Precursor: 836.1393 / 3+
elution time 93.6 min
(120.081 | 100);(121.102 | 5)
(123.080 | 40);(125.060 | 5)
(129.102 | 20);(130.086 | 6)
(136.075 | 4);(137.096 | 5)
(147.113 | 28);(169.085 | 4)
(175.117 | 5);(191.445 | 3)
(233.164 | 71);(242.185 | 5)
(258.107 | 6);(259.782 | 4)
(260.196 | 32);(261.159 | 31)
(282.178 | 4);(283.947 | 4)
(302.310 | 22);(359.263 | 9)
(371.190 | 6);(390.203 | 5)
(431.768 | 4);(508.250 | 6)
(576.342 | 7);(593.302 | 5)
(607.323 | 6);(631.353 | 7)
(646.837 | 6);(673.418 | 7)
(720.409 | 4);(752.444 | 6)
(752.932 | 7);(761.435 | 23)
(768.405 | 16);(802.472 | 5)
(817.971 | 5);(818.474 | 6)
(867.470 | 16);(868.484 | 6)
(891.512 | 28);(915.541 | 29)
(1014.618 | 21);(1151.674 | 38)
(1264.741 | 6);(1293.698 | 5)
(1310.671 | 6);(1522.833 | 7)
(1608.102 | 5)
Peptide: HGNFRLFLEQIHVLENSLVLK
Match confidence: near certain
Modifications: none
Calculated monoisotopic mass: 2505.3856 Da
Backbone bonds with an ion: 12 of 20
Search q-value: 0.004
Measured neutral mass: 2505.396 Da
Termini: one end was not made by the enzyme
Order not fixed by the main ion series: H1-L6, E9-Q10, N16-L18
Identified fragments: 120.08 is immonium F; 233.16 is int LF-CO; 1151.67 is y10+; 260.20 is y2+; 261.16 is int LF; 915.54 is y8+; 891.51 is y15++; 147.11 is y1+; 761.44 is y13++; 1014.62 is y9+; 129.10 is y1-H2O+; 359.26 is y3+; 576.34 is y10++; 673.42 is y6+; 752.93 is y13-NH3++; 818.47 is y14++ M+1; 508.25 is int EQIH; 130.09 is y1-NH3+; 258.11 is int EQ; 371.19 is int LEQ; 1264.74 is y11+; 802.47 is y7+; 817.97 is y14++; 390.20 is int FLE; 242.19 is y2-H2O+

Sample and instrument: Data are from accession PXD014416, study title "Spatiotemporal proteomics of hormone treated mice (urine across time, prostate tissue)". The sample was prepared from Mus musculus. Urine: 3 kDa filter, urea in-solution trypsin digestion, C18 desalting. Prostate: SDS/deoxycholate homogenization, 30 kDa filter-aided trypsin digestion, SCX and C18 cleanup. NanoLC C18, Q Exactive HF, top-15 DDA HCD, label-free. Sample details: material: urine; treatment: untreated (before hormone pellet); time: 0 weeks. Proteins were cut into peptides with trypsin. Spectra were acquired by HCD fragmentation.